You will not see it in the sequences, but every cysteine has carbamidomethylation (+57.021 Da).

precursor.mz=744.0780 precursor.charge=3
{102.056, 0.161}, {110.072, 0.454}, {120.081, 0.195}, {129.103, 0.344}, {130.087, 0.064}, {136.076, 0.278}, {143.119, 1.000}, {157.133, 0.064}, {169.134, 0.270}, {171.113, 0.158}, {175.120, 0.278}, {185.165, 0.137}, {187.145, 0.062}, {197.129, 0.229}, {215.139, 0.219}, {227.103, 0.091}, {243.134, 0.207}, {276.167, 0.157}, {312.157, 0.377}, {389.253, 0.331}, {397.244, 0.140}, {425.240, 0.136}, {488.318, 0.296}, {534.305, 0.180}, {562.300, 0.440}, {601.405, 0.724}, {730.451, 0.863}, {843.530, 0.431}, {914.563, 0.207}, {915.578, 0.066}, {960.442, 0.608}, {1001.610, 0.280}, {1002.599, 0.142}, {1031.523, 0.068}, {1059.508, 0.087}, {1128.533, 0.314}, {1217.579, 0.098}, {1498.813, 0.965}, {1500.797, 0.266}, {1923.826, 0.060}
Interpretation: GIPVDIHPDEGVSALELVLTR [0.99]
Elemental formula: C99H164N26O32; Explained intensity: 74%; Bonds covered: 11 of 20; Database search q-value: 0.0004; Observed mass: 2229.212 Da; Order not shown by the fragments: G1-I2, P3-H7, P8-V12
Fragment ions: 175.120 -> y1 | 276.167 -> y2 | 389.253 -> y3 | 488.318 -> y4 | 601.405 -> y5 | 730.451 -> y6 | 843.530 -> y7 | 914.563 -> y8 | 1001.610 -> y9 | 1498.813 -> y14 | 171.113 -> b2 | 1500.797 -> b15 | 143.119 -> a2 | 169.134 -> internal-PV-CO | 187.145 -> internal-LT-CO | 197.129 -> internal-PV | 215.139 -> internal-LT | 243.134 -> internal-LE | 312.157 -> internal-PVD | 425.240 -> internal-IPVD | 562.300 -> internal-PVDIH | 102.056 -> immonium E | 110.072 -> immonium H

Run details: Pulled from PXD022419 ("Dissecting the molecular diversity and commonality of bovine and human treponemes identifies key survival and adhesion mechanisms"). Sample conditions: organism: Treponema sp. T19; material: cell pellet. The proteins were cleaved with trypsin. MS/MS acquired on Q Exactive.